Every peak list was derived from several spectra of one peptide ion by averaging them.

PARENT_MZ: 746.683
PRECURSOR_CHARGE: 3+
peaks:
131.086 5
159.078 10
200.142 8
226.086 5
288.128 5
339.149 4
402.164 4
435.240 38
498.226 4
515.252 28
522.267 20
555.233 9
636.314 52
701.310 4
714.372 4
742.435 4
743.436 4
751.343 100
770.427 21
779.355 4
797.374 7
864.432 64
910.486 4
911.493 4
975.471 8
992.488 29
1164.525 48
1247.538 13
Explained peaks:
- 751.343: y6
- 864.432: y7
- 636.314: y5
- 1164.525: y10
- 435.240: y3
- 992.488: y8
- 515.252: b5
- 522.267: y4
- 159.078: b2
- 555.233: b6-NH3
- 975.471: y8-NH3
- 797.374: b8-NH3
- 131.086: a2
- 288.128: b3
- 402.164: b4
- 498.226: b5-NH3
- 701.310: b7
Candidates:
- SAENLGEILM[Oxidation]GDQIDNSPYR (0.99)
Monoisotopic mass: 2237.0270 Da
Order not shown by the fragments: S1-A2, G6-E7, I8-M10, G11-D12, P18-R20

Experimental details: Origin (species): Zea mays. The experiment used CID for fragmentation.